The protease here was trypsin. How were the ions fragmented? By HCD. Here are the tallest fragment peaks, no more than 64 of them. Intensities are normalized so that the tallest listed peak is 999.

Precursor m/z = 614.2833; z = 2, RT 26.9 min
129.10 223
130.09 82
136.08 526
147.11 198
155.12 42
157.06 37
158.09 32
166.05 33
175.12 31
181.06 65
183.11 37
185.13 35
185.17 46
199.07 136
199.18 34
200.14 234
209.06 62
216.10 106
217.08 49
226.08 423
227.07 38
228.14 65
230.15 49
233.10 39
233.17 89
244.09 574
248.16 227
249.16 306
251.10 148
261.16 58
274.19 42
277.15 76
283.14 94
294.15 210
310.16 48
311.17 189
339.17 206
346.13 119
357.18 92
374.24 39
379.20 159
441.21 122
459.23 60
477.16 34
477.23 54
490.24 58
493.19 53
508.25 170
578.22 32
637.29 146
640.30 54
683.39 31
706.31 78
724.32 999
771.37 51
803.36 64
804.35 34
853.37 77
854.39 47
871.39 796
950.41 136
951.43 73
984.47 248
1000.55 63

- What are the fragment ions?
  y1 +K	147.11
y2 +T	248.16
y3 +M	379.20
y4 +E	508.25
y5 +E	637.29
y6 +S	724.32
y7 +F	871.39
y8 +L	984.47
b2 +EN	244.09
b3 +L	357.18
y1-18	129.10
y1-17	130.09
y2-18	230.15
y4-18	490.24
y6-18	706.31
y7-18	853.37
b2-18	226.08
b2-17	227.07
b3-18	339.17
a2	216.10
internal SE-18	199.07
internal NL-28	200.14
internal SE	217.08
internal NL	228.14
internal MT	233.10
internal SEE	346.13
internal FSEE	493.19

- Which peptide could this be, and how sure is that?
  * ENLFSEEMTK | 99%
Looks chimeric with: YIFYYSNEK [z=2] - b2 277.15, y4 477.23, y5 640.30, y6 803.36, b7 951.43